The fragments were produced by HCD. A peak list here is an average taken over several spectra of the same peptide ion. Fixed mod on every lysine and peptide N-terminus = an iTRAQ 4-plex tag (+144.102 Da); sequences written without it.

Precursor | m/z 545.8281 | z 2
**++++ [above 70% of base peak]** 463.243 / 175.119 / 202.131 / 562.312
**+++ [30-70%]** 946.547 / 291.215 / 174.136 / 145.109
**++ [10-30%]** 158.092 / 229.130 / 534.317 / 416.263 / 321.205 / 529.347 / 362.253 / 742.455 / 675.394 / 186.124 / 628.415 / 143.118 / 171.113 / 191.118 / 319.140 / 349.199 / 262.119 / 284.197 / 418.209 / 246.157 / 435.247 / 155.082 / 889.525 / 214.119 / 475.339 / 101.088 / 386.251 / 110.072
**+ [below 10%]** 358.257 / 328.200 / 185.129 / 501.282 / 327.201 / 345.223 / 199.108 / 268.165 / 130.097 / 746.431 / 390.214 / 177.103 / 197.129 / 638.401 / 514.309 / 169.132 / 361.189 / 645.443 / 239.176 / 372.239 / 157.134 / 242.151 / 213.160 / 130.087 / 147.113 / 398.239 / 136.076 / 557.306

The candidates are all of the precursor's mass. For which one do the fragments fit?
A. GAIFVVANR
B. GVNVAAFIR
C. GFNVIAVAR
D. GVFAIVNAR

Answer C: GFNVIAVAR.

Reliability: very high, 99%
What each peak is: b3+ 463.243 | y1+ 175.119 | b1+ 202.131 | b4+ 562.312 | a1+ 174.136 | intact tag 145.109 | y1-NH3+ 158.092 | y2-NH3+ 229.130 | a4+ 534.317 | y4+ 416.263 | a2+ 321.205 | y5+ 529.347 | y7+ 742.455 | b5+ 675.394 | internal NV-CO 186.124 | y6+ 628.415 | internal AV-CO 143.118 | internal AV 171.113 | b2+ 349.199 | internal FN 262.119 | internal VIA 284.197 | y2+ 246.157 | a3+ 435.247 | y8+ 889.525 | internal NV 214.119 | y3-NH3+ 328.200 | internal IA 185.129 | internal NVI 327.201 | y3+ 345.223 | b6+ 746.431 | internal FNV 361.189 | internal IA-CO 157.134 | internal AVA 242.151 | internal VI 213.160 | internal NVIA 398.239